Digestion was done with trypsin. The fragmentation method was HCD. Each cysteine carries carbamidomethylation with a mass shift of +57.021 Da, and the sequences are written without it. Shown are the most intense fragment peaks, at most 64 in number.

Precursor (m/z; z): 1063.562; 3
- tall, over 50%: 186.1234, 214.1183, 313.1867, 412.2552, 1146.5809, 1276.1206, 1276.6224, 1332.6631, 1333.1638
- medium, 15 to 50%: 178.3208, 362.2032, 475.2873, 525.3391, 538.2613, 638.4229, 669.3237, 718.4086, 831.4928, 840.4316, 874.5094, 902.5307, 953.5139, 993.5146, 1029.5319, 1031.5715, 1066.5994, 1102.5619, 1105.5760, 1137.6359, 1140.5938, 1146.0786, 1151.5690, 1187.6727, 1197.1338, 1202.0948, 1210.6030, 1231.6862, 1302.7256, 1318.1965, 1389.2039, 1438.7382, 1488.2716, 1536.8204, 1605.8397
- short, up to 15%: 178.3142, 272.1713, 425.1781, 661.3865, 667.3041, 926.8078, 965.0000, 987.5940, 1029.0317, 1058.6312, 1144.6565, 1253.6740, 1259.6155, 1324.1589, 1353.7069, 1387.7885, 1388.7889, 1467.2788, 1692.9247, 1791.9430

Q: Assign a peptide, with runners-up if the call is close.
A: NVVVILMESFAGHSVGALGRPGNITPYFDK [almost certain, 99%]

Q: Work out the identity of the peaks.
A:
- 669.3237: y5
- 1151.5690: y10
- 1605.8397: y15
- 1791.9430: y17
- 965.0000: y18++
- 993.5146: y19++
- 1029.0317: y20++
- 1102.5619: y21++
- 1146.0786: y22++
- 1210.6030: y23++
- 1276.1206: y24++
- 1332.6631: y25++
- 1389.2039: y26++
- 1438.7382: y27++
- 1488.2716: y28++
- 214.1183: b2
- 313.1867: b3
- 412.2552: b4
- 525.3391: b5
- 638.4229: b6
- 1202.0948: y23-NH3++
- 1324.1589: y25-NH3++
- 186.1234: a2
- 1029.5319: y20++ isotope
- 1146.5809: y22++ isotope
- 1276.6224: y24++ isotope
- 1333.1638: y25++ isotope

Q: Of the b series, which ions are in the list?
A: b2, b3, b4, b5 and b6.

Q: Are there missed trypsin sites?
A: None.